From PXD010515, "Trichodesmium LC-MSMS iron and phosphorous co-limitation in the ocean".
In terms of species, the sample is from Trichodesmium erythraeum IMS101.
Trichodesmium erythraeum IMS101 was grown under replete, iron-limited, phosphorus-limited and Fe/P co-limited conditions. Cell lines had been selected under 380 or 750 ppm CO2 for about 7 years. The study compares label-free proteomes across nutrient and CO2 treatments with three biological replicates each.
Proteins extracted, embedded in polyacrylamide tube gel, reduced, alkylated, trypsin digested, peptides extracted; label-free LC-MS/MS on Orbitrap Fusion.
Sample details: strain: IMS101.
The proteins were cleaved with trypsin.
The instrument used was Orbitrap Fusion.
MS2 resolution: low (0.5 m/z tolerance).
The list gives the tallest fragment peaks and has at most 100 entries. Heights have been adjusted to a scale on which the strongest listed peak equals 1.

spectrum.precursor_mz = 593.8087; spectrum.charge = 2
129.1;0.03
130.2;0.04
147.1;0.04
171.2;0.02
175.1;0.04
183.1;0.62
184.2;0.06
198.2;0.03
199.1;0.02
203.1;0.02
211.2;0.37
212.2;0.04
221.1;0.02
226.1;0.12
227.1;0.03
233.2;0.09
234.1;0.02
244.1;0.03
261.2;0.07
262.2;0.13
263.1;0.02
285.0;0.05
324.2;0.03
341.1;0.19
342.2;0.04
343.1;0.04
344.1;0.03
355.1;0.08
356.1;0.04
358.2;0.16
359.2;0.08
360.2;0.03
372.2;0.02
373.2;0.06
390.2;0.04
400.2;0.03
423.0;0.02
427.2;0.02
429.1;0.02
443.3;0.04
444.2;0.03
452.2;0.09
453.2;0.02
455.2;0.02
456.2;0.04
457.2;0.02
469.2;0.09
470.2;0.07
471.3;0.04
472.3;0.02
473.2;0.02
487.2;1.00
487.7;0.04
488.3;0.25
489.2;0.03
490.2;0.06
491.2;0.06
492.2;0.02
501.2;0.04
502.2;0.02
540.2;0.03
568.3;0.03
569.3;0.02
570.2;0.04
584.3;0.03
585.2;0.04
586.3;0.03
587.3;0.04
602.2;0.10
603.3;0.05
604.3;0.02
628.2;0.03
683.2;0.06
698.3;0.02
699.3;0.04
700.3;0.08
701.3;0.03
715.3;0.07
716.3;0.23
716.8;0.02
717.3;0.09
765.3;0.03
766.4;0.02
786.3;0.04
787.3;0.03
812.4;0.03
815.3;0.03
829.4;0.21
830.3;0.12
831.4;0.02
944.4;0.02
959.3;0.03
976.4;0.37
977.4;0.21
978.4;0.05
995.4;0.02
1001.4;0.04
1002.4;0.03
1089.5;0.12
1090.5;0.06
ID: PLFLNDPQDK (very strong)
Modified residues: none | Elemental formula: C54H83N13O17 | Mass error: -0.1 ppm | Matched intensity: 58% | Bonds covered: 9 of 9 | Precursor neutral mass: 1185.603 Da | Order not shown by the fragments: none
Annotation: 147.1 -> y1, 183.1 -> a2, 211.2 -> b2, 262.2 -> y2, 341.1 -> b3-NH3, 358.2 -> b3, 390.2 -> y3, 443.3 -> a4, 469.2 -> y4-H2O, 487.2 -> y4, 568.3 -> b5-NH3, 584.3 -> y5-H2O, 602.2 -> y5, 698.3 -> y6-H2O, 699.3 -> y6-NH3, 700.3 -> b6, 701.3 -> b6 iso1, 716.3 -> y6, 812.4 -> y7-NH3, 829.4 -> y7, 830.3 -> y7 iso1, 976.4 -> y8, 977.4 -> y8 iso1, 1089.5 -> y9, 1090.5 -> y9 iso1